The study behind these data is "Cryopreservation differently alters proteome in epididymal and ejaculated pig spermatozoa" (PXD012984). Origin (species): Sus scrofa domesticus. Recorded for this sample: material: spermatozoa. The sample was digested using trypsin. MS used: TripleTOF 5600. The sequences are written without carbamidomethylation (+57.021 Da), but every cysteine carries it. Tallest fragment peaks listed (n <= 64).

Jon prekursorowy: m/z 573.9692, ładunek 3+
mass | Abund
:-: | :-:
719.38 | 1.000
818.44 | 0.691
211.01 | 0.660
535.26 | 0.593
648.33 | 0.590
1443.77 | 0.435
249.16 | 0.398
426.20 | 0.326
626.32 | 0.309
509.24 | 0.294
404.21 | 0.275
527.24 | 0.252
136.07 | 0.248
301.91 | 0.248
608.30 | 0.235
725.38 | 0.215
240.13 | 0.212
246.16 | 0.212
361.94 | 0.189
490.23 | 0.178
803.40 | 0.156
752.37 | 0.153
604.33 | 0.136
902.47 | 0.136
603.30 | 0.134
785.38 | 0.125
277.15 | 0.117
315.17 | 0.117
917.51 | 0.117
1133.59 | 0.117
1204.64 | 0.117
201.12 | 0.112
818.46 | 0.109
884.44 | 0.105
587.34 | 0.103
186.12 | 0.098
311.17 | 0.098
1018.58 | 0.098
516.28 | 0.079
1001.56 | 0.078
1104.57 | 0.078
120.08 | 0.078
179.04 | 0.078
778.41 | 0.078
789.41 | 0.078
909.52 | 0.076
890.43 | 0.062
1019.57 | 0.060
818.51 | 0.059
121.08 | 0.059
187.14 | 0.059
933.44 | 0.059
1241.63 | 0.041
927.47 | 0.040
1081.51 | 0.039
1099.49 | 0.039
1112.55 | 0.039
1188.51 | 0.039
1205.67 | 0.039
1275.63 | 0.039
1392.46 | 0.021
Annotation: 404.21 y4 | 535.26 y5 +M | 648.33 y6 +I | 719.38 y7 +A | 818.44 y8 +V | 917.51 y9 +V | 1133.59 y11 +DT | 1204.64 y12 +A | 1443.77 y15 +PAA | 277.15 b2 +LY | 516.28 b5 +PAA | 803.40 b8 +ADT | 902.47 b9 +V | 785.38 b8-18 | 884.44 b9-18 | 249.16 a2 | 201.12 internal TV | 426.20 internal PAAAD | 136.07 immonium Y
Leading candidate: LYPAAADTVVAIMAEGK
P(correct): 0.99
Alternatives: nothing close
Molecular formula: C77H126N18O24S
Calculated mass: 1718.8913 Da
Precursor error: -3.2 ppm
Share of listed intensity explained: 52%
Backbone bonds with an ion: 9 of 16
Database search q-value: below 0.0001
Measured neutral mass: 1718.886 Da
Stretches of unproven order: L1-Y2, P3-A5, D7-T8, A14-K17